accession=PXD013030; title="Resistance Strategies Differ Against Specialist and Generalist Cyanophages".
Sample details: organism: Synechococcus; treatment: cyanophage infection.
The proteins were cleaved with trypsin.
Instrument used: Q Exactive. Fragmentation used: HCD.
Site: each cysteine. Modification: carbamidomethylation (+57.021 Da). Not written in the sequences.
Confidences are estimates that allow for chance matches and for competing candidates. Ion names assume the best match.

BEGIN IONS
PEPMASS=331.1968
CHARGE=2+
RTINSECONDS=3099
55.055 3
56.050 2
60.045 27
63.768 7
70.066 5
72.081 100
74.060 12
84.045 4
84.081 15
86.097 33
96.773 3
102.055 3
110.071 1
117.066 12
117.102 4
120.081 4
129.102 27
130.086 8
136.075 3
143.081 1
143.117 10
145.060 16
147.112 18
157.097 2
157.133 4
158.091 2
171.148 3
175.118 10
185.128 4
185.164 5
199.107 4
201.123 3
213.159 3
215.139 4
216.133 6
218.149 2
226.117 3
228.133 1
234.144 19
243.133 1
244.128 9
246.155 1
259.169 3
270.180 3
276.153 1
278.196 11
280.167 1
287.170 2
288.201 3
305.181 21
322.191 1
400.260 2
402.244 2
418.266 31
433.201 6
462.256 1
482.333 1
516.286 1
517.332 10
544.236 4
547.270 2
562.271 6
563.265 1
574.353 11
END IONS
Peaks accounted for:
mz,ion
147.112,y1+ +K
234.144,y2+ +S
305.181,y3+ +A
418.266,y4+ +L
517.332,y5+ +V
259.169,y5++
574.353,y6+ +G
145.060,b2+ +SG
244.128,b3+ +V
129.102,y1-H2O+
130.086,y1-NH3+
287.170,y3-H2O+
201.123,y4-NH3++
226.117,b3-H2O+
60.045,a1+
117.066,a2+
216.133,a3+
322.191,parent-H2O++
157.097,int(GV)
157.133,int(LA-CO)
185.128,int(LA)
185.164,int(VL-CO)
213.159,int(VL)
270.180,int(GVL)
72.081,imm. V
84.081,imm. K-NH3
86.097,imm. L/I
Best hit: SGVLASK
Assignment confidence: almost certain
Calculated mass: 660.3806 Da | Precursor error: -2.4 ppm | Measured neutral mass: 660.379 Da | Order taken from the database: none